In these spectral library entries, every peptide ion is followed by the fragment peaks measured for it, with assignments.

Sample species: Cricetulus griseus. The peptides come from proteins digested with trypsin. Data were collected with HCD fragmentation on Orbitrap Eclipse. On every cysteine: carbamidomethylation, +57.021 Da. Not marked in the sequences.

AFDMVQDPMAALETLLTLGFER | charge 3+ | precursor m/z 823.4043
ion 175.119: 21 "y1"
ion 187.143: 15
ion 304.158: 17 "y2"
ion 334.140: 65 "b3"
ion 426.060: 16
ion 508.248: 76 "y4"
ion 564.244: 23 "b5"
ion 573.292: 16
ion 621.331: 37 "y5"
ion 692.301: 19 "b6"
ion 711.306: 18
ion 722.382: 87 "y6"
ion 773.654: 27
ion 835.463: 100 "y7"
ion 949.550: 24
ion 1019.327: 26
ion 1049.609: 36 "y9"
ion 1050.595: 23
ion 1177.489: 30 "b11"
ion 1765.424: 22
Est. probability: 99%

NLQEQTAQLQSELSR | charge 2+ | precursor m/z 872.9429
ion 160.310: 7
ion 174.160: 16
ion 175.119: 15 "y1"
ion 183.111: 7
ion 200.139: 62 "a2"
ion 228.134: 24 "b2"
ion 230.112: 8 "QT internal"
ion 241.081: 8
ion 242.150: 7 "LQ internal"
ion 245.162: 9
ion 258.109: 28 "QE internal"
ion 262.151: 17 "y2"
ion 264.671: 7
ion 312.824: 5
ion 323.143: 6
ion 338.181: 8 "b3-H2O"
ion 339.165: 9 "b3-NH3"
ion 356.192: 48 "b3"
ion 375.233: 19 "y3"
ion 386.166: 14 "QEQ internal"
ion 452.178: 8
ion 470.188: 9
ion 485.236: 24 "b4"
ion 487.207: 7
ion 502.253: 6
ion 504.276: 11 "y4"
ion 591.308: 49 "y5"
ion 596.264: 8 "b5-NH3"
ion 613.293: 9 "b5"
ion 697.316: 9 "b6-NH3"
ion 719.368: 67 "y6"
ion 741.370: 8
ion 741.863: 13
ion 750.373: 43 "y13-H2O 2+"
ion 759.366: 8
ion 768.346: 7 "b7-NH3"
ion 812.402: 9
ion 832.445: 65 "y7"
ion 840.907: 6
ion 855.424: 9
ion 960.507: 73 "y8"
ion 961.524: 19
ion 1026.507: 7 "b9"
ion 1028.540: 9
ion 1031.541: 93 "y9"
ion 1032.557: 26
ion 1132.589: 100 "y10"
ion 1242.644: 11 "y11-H2O"
ion 1243.632: 17 "y11-NH3"
ion 1260.644: 78 "y11"
ion 1371.676: 18 "y12-H2O"
ion 1389.693: 96 "y12"
ion 1500.745: 16 "y13-NH3"
ion 1517.770: 29 "y13"
ion 1749.289: 7
Est. probability: 99%

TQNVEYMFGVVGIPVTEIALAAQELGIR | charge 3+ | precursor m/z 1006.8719
ion 213.712: 8
ion 230.114: 14 "b2"
ion 256.167: 8 "GVV internal"
ion 280.165: 11 "PVT-H2O internal"
ion 298.176: 14 "PVT internal"
ion 313.643: 8
ion 345.225: 25 "y3"
ion 409.207: 14
ion 415.223: 12
ion 427.216: 33 "PVTE internal"
ion 443.228: 9 "b4"
ion 458.310: 9 "y4"
ion 512.297: 8 "y10-H2O 2+"
ion 535.742: 11
ion 540.302: 20 "PVTEI internal"
ion 585.259: 11
ion 586.965: 8
ion 587.349: 17 "y5"
ion 611.339: 21 "PVTEIA internal"
ion 635.297: 9
ion 715.416: 35 "y6"
ion 722.324: 8
ion 724.415: 8
ion 735.326: 11 "b6"
ion 786.443: 77 "y7"
ion 848.351: 14 "b7-H2O"
ion 857.485: 82 "y8"
ion 866.360: 19 "b7"
ion 970.565: 62 "y9"
ion 996.456: 9
ion 1013.438: 11 "b8"
ion 1041.605: 53 "y10"
ion 1070.461: 21 "b9"
ion 1152.514: 12 "b10-NH3"
ion 1154.684: 29 "y11"
ion 1169.525: 17 "b10"
ion 1170.526: 18 "b10 13C"
ion 1320.664: 11
ion 1325.626: 15 "b12"
ion 1384.777: 24 "y13"
ion 1386.819: 11
ion 1438.698: 13 "b13"
ion 1439.708: 28
ion 1580.898: 87 "y15"
ion 1581.887: 100 "y15 13C"
Est. probability: 99%

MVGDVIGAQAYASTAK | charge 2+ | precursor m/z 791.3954
ion 158.099: 12
ion 175.119: 7
ion 183.112: 2
ion 183.149: 5
ion 187.107: 3
ion 200.139: 4 "y2-H2O"
ion 203.121: 54 "a2"
ion 211.143: 2
ion 213.160: 2 "VI internal"
ion 218.149: 4 "y2"
ion 228.135: 3
ion 231.116: 24 "b2"
ion 240.134: 2
ion 244.165: 3
ion 245.132: 2
ion 260.197: 4
ion 272.124: 23 "VGD internal"
ion 285.165: 3
ion 286.139: 9
ion 288.138: 4 "b3"
ion 314.134: 3
ion 319.197: 3 "y3"
ion 327.205: 2
ion 328.159: 3 "GAQA internal"
ion 329.185: 2
ion 341.218: 3 "VIGA internal"
ion 343.198: 6
ion 357.159: 2
ion 371.188: 7
ion 385.151: 3 "b4-H2O"
ion 385.210: 5 "GDVI internal"
ion 403.163: 38 "b4"
ion 406.231: 11 "y4"
ion 409.207: 5
ion 426.232: 6
ion 457.215: 2
ion 471.230: 3
ion 474.238: 14 "a5"
ion 477.264: 11 "y5"
ion 484.284: 2
ion 498.234: 2
ion 502.232: 14 "b5"
ion 516.248: 6
ion 562.263: 4
ion 570.296: 3
ion 587.317: 4 "a6"
ion 591.820: 7
ion 615.313: 2 "b6"
ion 640.329: 10 "y6"
ion 672.335: 2 "b7"
ion 711.366: 14 "y7"
ion 717.314: 4
ion 717.812: 4
ion 718.304: 3
ion 720.869: 3
ion 752.830: 2
ion 753.330: 3
ion 755.374: 3
ion 763.443: 2
ion 773.346: 13
ion 774.361: 4
ion 782.390: 4 "parent-H2O 2+"
ion 782.890: 4 "parent-NH3 2+"
ion 803.364: 2
ion 822.400: 4 "y8-NH3"
ion 828.414: 2
ion 839.424: 13 "y8"
ion 845.862: 4
ion 846.353: 5
ion 909.898: 3
ion 910.460: 14 "y9"
ion 910.894: 6
ion 911.444: 4
ion 926.458: 5
ion 946.448: 3
ion 949.481: 3
ion 967.481: 100 "y10"
ion 968.715: 2
ion 1025.512: 2
ion 1026.541: 2
ion 1062.555: 2 "y11-H2O"
ion 1080.565: 66 "y11"
ion 1117.511: 3
ion 1118.499: 3
ion 1119.541: 2
ion 1124.546: 2
ion 1139.579: 2
ion 1140.568: 2
ion 1154.605: 8
ion 1179.636: 12 "y12"
ion 1182.628: 9
ion 1222.560: 4
ion 1241.592: 2
ion 1242.618: 4
ion 1252.660: 2
ion 1294.675: 3
ion 1321.605: 3
ion 1351.679: 33 "y14"
ion 1381.687: 3
ion 1434.671: 3
Est. probability: 99%

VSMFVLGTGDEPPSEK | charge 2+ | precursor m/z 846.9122
ion 174.159: 20
ion 175.119: 38
ion 183.149: 12
ion 187.107: 16 "b2"
ion 196.144: 12
ion 197.128: 23
ion 211.143: 13
ion 214.154: 28
ion 215.139: 35
ion 216.098: 14 "GTG internal"
ion 217.081: 18
ion 225.123: 13
ion 230.113: 18
ion 235.118: 14
ion 242.149: 13
ion 243.135: 23
ion 261.156: 11
ion 270.142: 21
ion 279.116: 11
ion 300.137: 29 "b3-H2O"
ion 318.149: 12 "b3"
ion 330.167: 20
ion 345.212: 21
ion 366.148: 19 "SMF internal"
ion 371.193: 12
ion 374.170: 20
ion 374.233: 12
ion 378.184: 11 "MFV internal"
ion 416.246: 15
ion 437.221: 21 "a4"
ion 447.205: 15 "b4-H2O"
ion 465.216: 45 "b4"
ion 473.238: 13
ion 531.287: 13
ion 557.291: 100 "y5"
ion 561.298: 83
ion 564.278: 11 "b5"
ion 668.371: 33
ion 686.330: 24 "y6"
ion 732.366: 63
ion 738.367: 12
ion 739.389: 14
ion 758.404: 12
ion 761.359: 13
ion 775.347: 16
ion 781.459: 13
ion 801.470: 14
ion 803.424: 11
ion 808.353: 19
ion 809.367: 12
ion 814.435: 15
ion 828.422: 32
ion 829.390: 30
ion 837.401: 25
ion 837.896: 32 "parent-H2O 2+"
ion 858.389: 25 "y8"
ion 863.399: 15
ion 914.535: 18
ion 922.431: 12
ion 932.456: 13
ion 947.443: 16
ion 959.437: 25 "y9"
ion 994.444: 11
ion 995.477: 56
ion 996.466: 23
ion 1016.449: 100 "y10"
ion 1019.464: 28
ion 1020.462: 49
ion 1023.476: 28
ion 1043.579: 15
ion 1045.559: 24
ion 1062.464: 21
ion 1063.487: 11
ion 1093.528: 12
ion 1094.513: 41
ion 1129.530: 87 "y11"
ion 1132.531: 29
ion 1133.526: 29
ion 1134.503: 17
ion 1150.548: 12
ion 1158.537: 27
ion 1160.502: 14
ion 1190.620: 11
ion 1192.588: 11
ion 1203.543: 12
ion 1204.545: 19
ion 1207.597: 13
ion 1228.591: 33 "y12"
ion 1248.675: 14
ion 1263.611: 14
ion 1281.560: 11
ion 1293.523: 16
ion 1305.601: 42
ion 1306.624: 15
ion 1321.620: 15
ion 1322.592: 12
ion 1450.653: 22
ion 1451.661: 27
ion 1464.705: 16
ion 1616.730: 21
Est. probability: 99%